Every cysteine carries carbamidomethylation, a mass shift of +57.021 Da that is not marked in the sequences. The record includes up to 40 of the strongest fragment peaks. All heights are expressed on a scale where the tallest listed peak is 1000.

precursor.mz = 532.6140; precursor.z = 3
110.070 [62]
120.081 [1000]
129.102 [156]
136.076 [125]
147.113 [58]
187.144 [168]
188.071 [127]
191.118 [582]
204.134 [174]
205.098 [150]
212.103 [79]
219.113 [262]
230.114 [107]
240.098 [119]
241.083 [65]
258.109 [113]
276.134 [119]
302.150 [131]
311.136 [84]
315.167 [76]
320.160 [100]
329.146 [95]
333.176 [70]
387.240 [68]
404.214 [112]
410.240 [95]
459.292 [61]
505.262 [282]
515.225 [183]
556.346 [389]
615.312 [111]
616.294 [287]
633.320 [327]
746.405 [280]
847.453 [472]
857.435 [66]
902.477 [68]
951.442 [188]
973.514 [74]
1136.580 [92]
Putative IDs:
* FAAAVYASQMPPSKK - 99%
Modified residues: none; Formula: C73H114N18O20S; Calculated monoisotopic mass: 1594.8177 Da; Intensity explained: 41%; Bond coverage: 7 of 14; Protein: Beta-galactosidase (lacZ, A0A0B7GXG2); Protein positions: 549-563; Precursor neutral mass: 1594.820 Da; Stretches of unproven order: F1-A2, A3-V5, S8-M10, P12-K14
Peak labels:
110.070 [62] = none
120.081 [1000] = imm(F)
129.102 [156] = y1-H2O
136.076 [125] = imm(Y)
147.113 [58] = y1
187.144 [168] = none
188.071 [127] = none
191.118 [582] = a2
204.134 [174] = none
205.098 [150] = none
212.103 [79] = none
219.113 [262] = b2
230.114 [107] = none
240.098 [119] = none
241.083 [65] = none
258.109 [113] = none
276.134 [119] = none
302.150 [131] = none
311.136 [84] = none
315.167 [76] = none
320.160 [100] = none
329.146 [95] = none
333.176 [70] = none
387.240 [68] = none
404.214 [112] = none
410.240 [95] = internal PPSK
459.292 [61] = y4
505.262 [282] = none
515.225 [183] = none
556.346 [389] = y5
615.312 [111] = none
616.294 [287] = none
633.320 [327] = none
746.405 [280] = none
847.453 [472] = none
857.435 [66] = none
902.477 [68] = y8
951.442 [188] = none
973.514 [74] = y9
1136.580 [92] = y10
Likely also present: AFTIQTAEGK, 2+, precursor 533.28. Ions: y2 204.134, b3 320.160, y3 333.176, y4 404.214, y5 505.262, y6 633.320, y7 746.405, y8 847.453

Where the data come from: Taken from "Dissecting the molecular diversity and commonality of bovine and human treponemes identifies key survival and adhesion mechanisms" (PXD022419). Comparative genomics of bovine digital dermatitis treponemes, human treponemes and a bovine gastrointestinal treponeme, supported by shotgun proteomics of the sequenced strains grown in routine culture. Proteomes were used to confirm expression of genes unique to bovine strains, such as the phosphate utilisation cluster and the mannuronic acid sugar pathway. The sample: organism: Treponema phagedenis; material: cell pellet. For digestion, trypsin was used. Run on Q Exactive.